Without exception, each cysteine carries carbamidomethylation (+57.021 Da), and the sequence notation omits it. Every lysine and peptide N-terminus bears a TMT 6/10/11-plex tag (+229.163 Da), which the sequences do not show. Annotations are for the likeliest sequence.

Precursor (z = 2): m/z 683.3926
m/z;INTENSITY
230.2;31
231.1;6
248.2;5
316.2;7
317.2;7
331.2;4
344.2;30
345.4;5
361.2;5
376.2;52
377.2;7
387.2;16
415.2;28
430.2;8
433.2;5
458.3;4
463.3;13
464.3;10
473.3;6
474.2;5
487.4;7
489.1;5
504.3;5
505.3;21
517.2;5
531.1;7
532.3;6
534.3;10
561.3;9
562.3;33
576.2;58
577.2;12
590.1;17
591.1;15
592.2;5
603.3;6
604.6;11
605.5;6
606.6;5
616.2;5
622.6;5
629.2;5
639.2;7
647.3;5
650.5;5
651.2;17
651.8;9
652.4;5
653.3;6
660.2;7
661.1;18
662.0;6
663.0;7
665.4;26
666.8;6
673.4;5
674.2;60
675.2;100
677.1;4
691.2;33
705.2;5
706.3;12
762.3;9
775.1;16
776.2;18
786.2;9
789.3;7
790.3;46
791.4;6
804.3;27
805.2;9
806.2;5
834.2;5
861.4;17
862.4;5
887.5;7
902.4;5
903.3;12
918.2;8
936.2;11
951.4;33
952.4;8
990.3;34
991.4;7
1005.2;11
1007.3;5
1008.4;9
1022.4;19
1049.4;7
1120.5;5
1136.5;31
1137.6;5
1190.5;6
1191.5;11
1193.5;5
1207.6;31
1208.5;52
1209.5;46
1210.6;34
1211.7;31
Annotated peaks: 376.2 -> y1 +K, 505.3 -> y2 +E, 576.2 -> y3 +A, 675.2 -> y4 +V, 804.3 -> y5 +E, 951.4 -> y6 +F, 1022.4 -> y7 +A, 344.2 -> b1 +N, 415.2 -> b2 +A, 562.3 -> b3 +F, 691.2 -> b4 +E, 790.3 -> b5 +V, 861.4 -> b6 +A, 990.3 -> b7 +E, 786.2 -> y5-H2O, 387.2 -> a2, 534.3 -> a3, 762.3 -> a5, 674.2 -> parent-H2O²⁺, 377.2 -> y1 iso1, 577.2 -> y3 iso1, 791.4 -> b5 iso1, 805.2 -> y5 iso1, 862.4 -> b6 iso1, 952.4 -> y6 iso1, 991.4 -> b7 iso1
Rank 1: NAFEVAEK - very high
Mods: only the fixed ones; Calculated monoisotopic mass: 1364.7706 Da; Error: +0.1 ppm; Matched intensity: 47%; Bonds covered: 7 of 7; Precursor neutral mass: 1364.771 Da; Cleavage: one end was not made by the enzyme; Order taken from the database: none

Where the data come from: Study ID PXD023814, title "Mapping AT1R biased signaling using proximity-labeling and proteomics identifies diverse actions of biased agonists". Sample source (organism): Homo sapiens. Conditions of this sample: material: cells (streptavidin-enriched proximity-labeled proteins); genotype: doxycycline-inducible AT1R-APEX overexpression; extract: biotin-streptavidin enrichment; method: TMT multiplexed labeling, Orbitrap. Protease: trypsin. Method used for fragmentation: CID. Fragments were measured at unit resolution, so match them within 0.5 m/z.